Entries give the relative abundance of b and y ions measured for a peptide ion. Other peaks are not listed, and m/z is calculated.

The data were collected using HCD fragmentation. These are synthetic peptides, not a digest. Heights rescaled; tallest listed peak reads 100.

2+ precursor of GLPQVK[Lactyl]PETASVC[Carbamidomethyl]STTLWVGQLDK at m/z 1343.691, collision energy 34
147.113	41	y(1)
262.140	37	y(2)
396.224	30	b(4)
495.293	44	b(5)
560.304	100	y(5)
659.372	52	y(6)
695.409	38	b(6)
845.452	61	y(7)

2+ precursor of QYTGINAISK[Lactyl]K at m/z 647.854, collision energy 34
147.113	40	y(1)
292.129	17	b(2)
347.229	46	y(2)
393.177	10	b(3)
434.261	100	y(3)
547.345	34	y(4)
618.382	36	y(5)
732.425	83	y(6)
845.509	11	y(7)
902.531	46	y(8)
1003.578	63	y(9)
1166.642	9	y(10)

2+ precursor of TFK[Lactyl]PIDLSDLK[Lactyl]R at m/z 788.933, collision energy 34
175.119	27	y(1)
249.123	8	b(2)
375.235	3	y(2)
449.239	18	b(3)
488.319	11	y(3)
564.817	3	y(9)^2
690.378	10	y(5)
803.462	23	y(6)
918.489	20	y(7)
1031.573	7	y(8)
1128.626	100	y(9)
1328.742	7	y(10)

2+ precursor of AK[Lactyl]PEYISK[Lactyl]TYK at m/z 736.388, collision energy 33
147.113	100	y(1)
272.160	74	b(2)
310.176	12	y(2)
411.224	10	y(3)
600.811	9	y(9)^2
611.340	16	y(4)
698.372	37	y(5)
811.456	20	y(6)
974.519	76	y(7)
1103.562	22	y(8)
1200.615	46	y(9)

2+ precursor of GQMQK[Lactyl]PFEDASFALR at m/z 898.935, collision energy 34
175.119	12	y(1)
186.087	22	b(2)
288.203	3	y(2)
317.128	7	b(3)
359.240	2	y(3)
445.186	2	b(4)
506.309	2	y(4)
576.788	2	y(10)^2
593.341	3	y(5)
645.302	3	b(5)
664.378	20	y(6)
676.846	1	y(11)^2
779.405	8	y(7)
908.447	5	y(8)
1055.516	6	y(9)
1152.568	100	y(10)
1352.684	14	y(11)
1480.743	4	y(12)
1611.784	2	y(13)

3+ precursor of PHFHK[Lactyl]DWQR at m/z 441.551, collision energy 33
175.119	37	y(1)
235.119	69	b(2)
245.132	2	y(3)^2
260.127	5	b(4)^2
303.178	23	y(2)
360.185	2	b(5)^2
382.187	11	b(3)
402.704	4	y(5)^2
417.698	8	b(6)^2
471.233	48	y(6)^2
489.257	100	y(3)
510.738	1	b(7)^2
519.246	11	b(4)
544.767	22	y(7)^2
604.284	91	y(4)
613.297	29	y(8)^2
804.400	92	y(5)
834.389	4	b(6)
941.459	77	y(6)
1088.527	28	y(7)

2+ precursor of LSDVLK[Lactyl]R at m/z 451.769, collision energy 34
175.119	100	y(1)
201.123	32	b(2)
316.150	11	b(3)
375.235	12	y(2)
488.319	37	y(3)
587.388	52	y(4)
702.414	75	y(5)
789.446	81	y(6)